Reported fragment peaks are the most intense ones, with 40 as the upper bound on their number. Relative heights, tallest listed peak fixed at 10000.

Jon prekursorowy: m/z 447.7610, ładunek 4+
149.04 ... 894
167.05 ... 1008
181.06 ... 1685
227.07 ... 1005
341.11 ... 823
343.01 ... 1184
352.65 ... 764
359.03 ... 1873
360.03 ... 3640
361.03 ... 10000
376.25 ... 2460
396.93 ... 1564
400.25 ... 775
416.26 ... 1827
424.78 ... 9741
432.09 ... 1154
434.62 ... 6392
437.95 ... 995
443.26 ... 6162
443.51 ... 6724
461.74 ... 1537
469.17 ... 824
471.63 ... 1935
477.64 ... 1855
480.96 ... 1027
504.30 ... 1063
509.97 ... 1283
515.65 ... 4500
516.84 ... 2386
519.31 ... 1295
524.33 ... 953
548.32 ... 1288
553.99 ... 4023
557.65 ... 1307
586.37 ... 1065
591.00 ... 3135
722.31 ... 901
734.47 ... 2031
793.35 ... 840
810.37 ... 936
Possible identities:
  QDNELRALPPLRLPR	0.99
Calculated monoisotopic mass: 1787.0166 Da; Bonds covered: 8 of 14; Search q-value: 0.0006; From protein: Vasorin (VASN, Q6EMK4); Protein positions: 156-170; Species: Homo sapiens; Neutral mass: 1787.015 Da
Assignments:
- y7++, 424.78
- prec-NH3++++, 443.51
- y11+++, 434.62
- prec-H2O++++, 443.26
- y13+++, 515.65
- y14+++, 553.99
- y6++, 376.25
- y9++, 516.84
- y6-NH3+, 734.47
- y12+++, 477.64
- y7-NH3++, 416.26
- y10+++, 396.93
- b8-H2O++, 461.74
- y10-NH3++, 586.37
- b2-NH3+, 227.07
- y4-NH3+, 524.33
- b7-NH3+, 810.37
- b4-H2O+, 469.17
- b3-NH3+, 341.11

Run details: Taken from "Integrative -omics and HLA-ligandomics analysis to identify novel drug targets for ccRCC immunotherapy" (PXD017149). Sample source (organism): Homo sapiens. Sample details: material: tumor tissue; clinical group: clear cell renal cell carcinoma; extract: HLA class II peptides (Tü39 and L243 immunoprecipitation). Enzyme field: none; sample not digested. The peptide ions were fragmented by HCD; the mass spectrometer was LTQ Orbitrap.